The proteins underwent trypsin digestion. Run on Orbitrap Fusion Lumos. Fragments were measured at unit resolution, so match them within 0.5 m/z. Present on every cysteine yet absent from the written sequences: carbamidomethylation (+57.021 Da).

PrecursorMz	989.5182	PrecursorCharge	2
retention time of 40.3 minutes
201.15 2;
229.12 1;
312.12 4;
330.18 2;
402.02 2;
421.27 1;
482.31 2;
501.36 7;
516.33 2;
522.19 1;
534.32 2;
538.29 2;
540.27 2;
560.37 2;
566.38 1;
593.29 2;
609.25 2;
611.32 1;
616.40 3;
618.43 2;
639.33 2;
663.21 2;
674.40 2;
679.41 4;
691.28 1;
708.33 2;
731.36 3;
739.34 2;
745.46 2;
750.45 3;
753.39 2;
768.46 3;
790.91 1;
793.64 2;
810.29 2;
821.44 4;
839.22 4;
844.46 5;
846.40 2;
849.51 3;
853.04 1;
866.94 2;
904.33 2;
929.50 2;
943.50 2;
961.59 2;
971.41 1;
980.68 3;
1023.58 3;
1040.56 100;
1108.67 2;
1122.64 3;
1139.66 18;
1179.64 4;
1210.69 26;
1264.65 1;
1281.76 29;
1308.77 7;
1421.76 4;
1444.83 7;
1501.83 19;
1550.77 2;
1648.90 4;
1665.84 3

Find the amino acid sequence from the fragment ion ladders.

The precursor m/z of 989.5182 at charge 2+ translates to a neutral mass of 1977.022 Da.

y series, read from the C-terminus, starting from water plus a proton (19.018):
y? 501.36: +482.34 = an open gap
y? 616.40: +115.04 = D
y? 745.46: +129.06 = E
y? 844.46: +99.00 = V
y? 943.50: +99.04 = V
y? 1040.56: +97.06 = P
y? 1139.66: +99.10 = V
y? 1210.69: +71.03 = A
y? 1281.76: +71.07 = A
y? 1444.83: +163.07 = Y
y? 1501.83: +57.00 = G
y? 1648.90: +147.07 = F
How far from the last y ion to MH+? 329.13 = an open gap

Take a proton (1.007) as the start and read the b series from the N-terminus:
b2 229.12: +228.11 = a gap that may be D + L/I, or E + V, or M + P, or N + N (this step gives no order)
b3 330.18: +101.06 = T
b5 534.32: +204.14 = a gap that may be F + G, or G + M(+15.99) (this step gives no order)
b7 768.46: +234.14 = a gap that may be A + Y, or F + S, or H + P, or M(+15.99) + S (this step gives no order)

So far the sequence reads [228.11 Da]TFGYAAVPVVED[482.34 Da], with masses in place of the unread parts.

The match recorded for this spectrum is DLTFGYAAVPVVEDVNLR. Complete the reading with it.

228.11 Da is DL, whose residues add up to 228.111.
482.34 Da is VNLR, whose residues add up to 482.297.
The peptide's calculated mass is 1977.021 Da.

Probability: 99%
Peak annotations:
- 201.15: a2
- 229.12: b2
- 312.12: b3-H2O
- 330.18: b3
- 501.36: y4
- 516.33: b5-H2O
- 534.32: b5
- 616.40: y5
- 679.41: b6-H2O
- 745.46: y6
- 750.45: b7-H2O
- 768.46: b7
- 821.44: b8-H2O
- 844.46: y7
- 943.50: y8
- 980.68: p-H2O++
- 1023.58: y9-NH3
- 1040.56: y9
- 1122.64: y10-NH3
- 1139.66: y10
- 1210.69: y11
- 1281.76: y12
- 1444.83: y13
- 1501.83: y14
- 1648.90: y15